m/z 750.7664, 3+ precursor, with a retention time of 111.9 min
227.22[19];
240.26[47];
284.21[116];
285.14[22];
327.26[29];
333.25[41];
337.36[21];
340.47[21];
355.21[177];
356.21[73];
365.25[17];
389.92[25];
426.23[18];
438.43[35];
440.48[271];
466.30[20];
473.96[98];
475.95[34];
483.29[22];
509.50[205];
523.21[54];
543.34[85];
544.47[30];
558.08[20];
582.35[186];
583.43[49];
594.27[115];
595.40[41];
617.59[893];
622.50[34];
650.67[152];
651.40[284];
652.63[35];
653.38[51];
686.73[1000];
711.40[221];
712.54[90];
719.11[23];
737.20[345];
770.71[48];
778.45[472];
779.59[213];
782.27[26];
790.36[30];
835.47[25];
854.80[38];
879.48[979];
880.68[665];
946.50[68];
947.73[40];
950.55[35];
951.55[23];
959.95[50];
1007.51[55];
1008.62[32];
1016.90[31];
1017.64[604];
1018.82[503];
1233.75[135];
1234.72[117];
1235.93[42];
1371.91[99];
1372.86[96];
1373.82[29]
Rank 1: (+229.16)-GPVVPVPAAPEGAPAPAPIASR - 99%
Mass error: +1.7 ppm | Intensity explained: 78% | Cleavages seen: 11 of 21 | Taxon: Paratrimastix pyriformis | Observed mass: 2249.277 Da | Order taken from the database: G1-V3, P5-V6, P7-A8, P10-E11, P14-A15, P16-A17, P18-I19, A20-R22
Marked peaks: 333.25 (y3); 440.48 (y9++); 473.96 (b8++); 475.95 (y10++); 483.29 (b3); 509.50 (b9++); 543.34 (y5); 544.47 (y5 isotope); 582.35 (b4); 583.43 (b4 isotope); 617.59 (y13++); 622.50 (b11++); 650.67 (b12++); 686.73 (b13++); 711.40 (y7); 712.54 (y7 isotope); 737.20 (y16++); 778.45 (b6); 779.59 (b6 isotope); 879.48 (y9); 880.68 (y9 isotope); 946.50 (b8); 950.55 (y10); 951.55 (y10 isotope); 1007.51 (y11); 1008.62 (y11 isotope); 1017.64 (b9); 1233.75 (y13); 1234.72 (y13 isotope); 1371.91 (b13); 1372.86 (b13 isotope)

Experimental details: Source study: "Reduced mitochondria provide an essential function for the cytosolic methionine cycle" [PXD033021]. In terms of species, the sample is from Paratrimastix pyriformis. Sample conditions: material: cells; tmt channels: differential centrifugation subcellular fractions (LOPIT). Protein digestion was performed with trypsin. Tandem mass spectra were obtained on Orbitrap Fusion by means of CID fragmentation. Low-resolution MS/MS; allow 0.5 m/z on fragment masses.